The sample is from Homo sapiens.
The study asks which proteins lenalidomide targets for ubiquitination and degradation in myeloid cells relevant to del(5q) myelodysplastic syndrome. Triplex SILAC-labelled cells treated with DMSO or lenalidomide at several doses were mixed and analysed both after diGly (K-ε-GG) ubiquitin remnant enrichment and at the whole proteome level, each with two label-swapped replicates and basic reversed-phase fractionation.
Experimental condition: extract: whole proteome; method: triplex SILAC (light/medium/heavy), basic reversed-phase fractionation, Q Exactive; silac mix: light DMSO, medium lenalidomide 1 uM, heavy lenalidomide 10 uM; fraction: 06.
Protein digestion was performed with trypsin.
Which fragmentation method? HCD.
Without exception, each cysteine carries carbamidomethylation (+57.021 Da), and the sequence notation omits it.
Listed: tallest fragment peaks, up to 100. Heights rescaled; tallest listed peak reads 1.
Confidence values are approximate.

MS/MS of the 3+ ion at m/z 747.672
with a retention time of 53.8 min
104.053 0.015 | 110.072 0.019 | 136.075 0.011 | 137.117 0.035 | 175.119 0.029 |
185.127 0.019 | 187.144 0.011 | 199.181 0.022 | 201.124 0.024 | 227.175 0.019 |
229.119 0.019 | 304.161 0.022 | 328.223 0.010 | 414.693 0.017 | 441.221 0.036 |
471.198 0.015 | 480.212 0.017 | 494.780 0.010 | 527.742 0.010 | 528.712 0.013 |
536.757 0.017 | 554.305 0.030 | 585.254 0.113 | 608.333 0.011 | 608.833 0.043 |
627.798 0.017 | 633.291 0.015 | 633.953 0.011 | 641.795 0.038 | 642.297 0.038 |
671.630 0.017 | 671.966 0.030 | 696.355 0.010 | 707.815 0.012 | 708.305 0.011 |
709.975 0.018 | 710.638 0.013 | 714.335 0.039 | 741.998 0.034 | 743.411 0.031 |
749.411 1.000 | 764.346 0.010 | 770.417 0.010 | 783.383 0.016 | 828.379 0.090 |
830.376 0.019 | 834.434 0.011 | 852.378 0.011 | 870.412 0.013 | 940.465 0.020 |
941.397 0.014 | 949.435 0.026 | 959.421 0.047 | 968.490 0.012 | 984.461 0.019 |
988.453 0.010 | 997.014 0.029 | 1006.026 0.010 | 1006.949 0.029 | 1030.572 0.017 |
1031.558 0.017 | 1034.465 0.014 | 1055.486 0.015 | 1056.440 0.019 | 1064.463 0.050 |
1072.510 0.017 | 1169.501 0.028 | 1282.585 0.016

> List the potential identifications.
* IDDGHRLCSDLMNCLHER (prob. 0.99)

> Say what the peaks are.
104.053 [immonium M]; 110.072 [immonium H]; 175.119 [y_1]; 201.124 [a_2]; 229.119 [b_2]; 304.161 [y_2]; 414.693 [y_6++]; 441.221 [y_3]; 480.212 [y_7++]; 527.742 [b_9++]; 536.757 [y_8++]; 554.305 [y_4]; 585.254 [b_10++]; 633.291 [b_11-NH3++]; 641.795 [b_11++]; 642.297 [b_11++ M+1]; 671.630 [y_16+++]; 671.966 [y_16+++ M+1]; 709.975 [y_17+++]; 714.335 [y_5]; 741.998 [p-NH3+++]; 764.346 [b_13++]; 828.379 [y_6]; 941.397 [y_7-H2O]; 949.435 [y_15++]; 959.421 [y_7]; 1006.949 [y_16++]; 1055.486 [y_8-NH3]; 1064.463 [y_17++]; 1072.510 [y_8]; 1169.501 [b_10]; 1282.585 [b_11]